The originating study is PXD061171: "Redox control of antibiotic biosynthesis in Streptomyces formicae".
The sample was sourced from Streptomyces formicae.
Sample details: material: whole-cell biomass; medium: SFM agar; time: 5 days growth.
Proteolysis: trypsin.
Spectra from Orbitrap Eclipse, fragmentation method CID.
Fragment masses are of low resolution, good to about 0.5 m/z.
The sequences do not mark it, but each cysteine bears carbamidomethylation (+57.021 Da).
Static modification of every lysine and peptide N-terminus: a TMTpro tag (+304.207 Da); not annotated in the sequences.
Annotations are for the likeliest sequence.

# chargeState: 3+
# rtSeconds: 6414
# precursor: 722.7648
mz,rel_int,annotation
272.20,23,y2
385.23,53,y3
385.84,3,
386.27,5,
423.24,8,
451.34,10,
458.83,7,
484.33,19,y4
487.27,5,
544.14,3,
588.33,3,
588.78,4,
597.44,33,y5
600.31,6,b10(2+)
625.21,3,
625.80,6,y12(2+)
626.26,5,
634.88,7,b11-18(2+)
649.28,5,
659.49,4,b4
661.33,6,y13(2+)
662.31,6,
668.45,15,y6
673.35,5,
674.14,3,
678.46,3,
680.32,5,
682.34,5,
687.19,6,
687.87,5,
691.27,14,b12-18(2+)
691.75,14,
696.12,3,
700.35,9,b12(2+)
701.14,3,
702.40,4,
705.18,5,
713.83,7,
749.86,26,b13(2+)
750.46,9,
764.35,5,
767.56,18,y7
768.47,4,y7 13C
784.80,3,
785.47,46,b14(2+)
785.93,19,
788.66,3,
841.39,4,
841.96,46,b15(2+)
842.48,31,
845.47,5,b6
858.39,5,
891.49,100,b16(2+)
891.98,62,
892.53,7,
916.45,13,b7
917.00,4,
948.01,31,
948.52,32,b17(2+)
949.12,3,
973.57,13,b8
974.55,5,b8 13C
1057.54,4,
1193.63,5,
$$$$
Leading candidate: VLAAEGAGPESLVALVLPR - near certain
PTMs: only the fixed ones
Theoretical neutral mass: 2165.2744 Da
Mass error: -0.9 ppm
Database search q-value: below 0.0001
From protein: Siderophore biosynthesis non-ribosomal peptide synthetase modules, Bacillibactin synthetase component F (KY5_0657c, A0A291Q2F5)
Position in protein: 3685-3703
Protein's organism: Streptomyces formicae